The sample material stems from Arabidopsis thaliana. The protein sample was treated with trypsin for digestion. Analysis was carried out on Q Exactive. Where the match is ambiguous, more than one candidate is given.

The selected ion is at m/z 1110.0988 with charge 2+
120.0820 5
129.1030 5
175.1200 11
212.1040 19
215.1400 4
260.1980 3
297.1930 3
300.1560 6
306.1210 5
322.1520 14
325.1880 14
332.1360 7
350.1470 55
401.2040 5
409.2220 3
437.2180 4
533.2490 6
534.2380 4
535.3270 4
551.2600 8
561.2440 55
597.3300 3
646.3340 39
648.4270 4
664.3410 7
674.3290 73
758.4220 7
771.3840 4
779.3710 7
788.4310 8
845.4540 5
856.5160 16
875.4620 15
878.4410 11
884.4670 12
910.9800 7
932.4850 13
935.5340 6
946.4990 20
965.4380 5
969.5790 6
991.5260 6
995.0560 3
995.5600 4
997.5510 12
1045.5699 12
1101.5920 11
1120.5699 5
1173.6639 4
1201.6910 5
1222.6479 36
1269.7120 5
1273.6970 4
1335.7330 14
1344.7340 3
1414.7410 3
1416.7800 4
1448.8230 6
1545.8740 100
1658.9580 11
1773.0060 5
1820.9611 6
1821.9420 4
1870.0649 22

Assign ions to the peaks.
  175.1200 y1+ +R
  788.4310 y8+
  875.4620 y9+ +S
  946.4990 y10+ +A
  1222.6479 y12+ +LY
  1335.7330 y13+ +I
  1448.8230 y14+ +L
  1545.8740 y15+ +P
  1658.9580 y16+ +L
  1773.0060 y17+ +N
  1870.0649 y18+ +P
  935.5340 y18++
  350.1470 b3+ +[Gln->pyro-Glu]-QTH
  561.2440 b5+ +PN
  674.3290 b6+ +L
  771.3840 b7+ +P
  884.4670 b8+ +L
  997.5510 b9+ +I
  1273.6970 b11+ +LY
  1344.7340 b12+ +A
  995.0560 y19-H2O++
  1045.5699 y20-H2O++
  332.1360 b3-H2O+
  1414.7410 b13-NH3+
  322.1520 a3+
  533.2490 a5+
  646.3340 a6+
  1101.5920 parent-NH3++
  212.1040 int. PN
  325.1880 int. PNL
  535.3270 int. PNLPL
  995.5600 y19-H2O++ isotope

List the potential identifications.
[Gln->pyro-Glu]-QTHPNLPLILYASGSGGLLER, probability 99%

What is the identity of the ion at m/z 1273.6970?
That peak, m/z 1273.6970, is b11+: the first 11 residues (QTHPNLPLILY), charge 1+.

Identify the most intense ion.
The annotation at m/z 1545.8740 is y15+, which stands for the last 15 residues (PLILYASGSGGLLER), charge 1+.

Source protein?
Uroporphyrinogen decarboxylase 2, chloroplastic (HEME2, O22886), residues 283 to 303 (other genes whose proteins hold it: 3).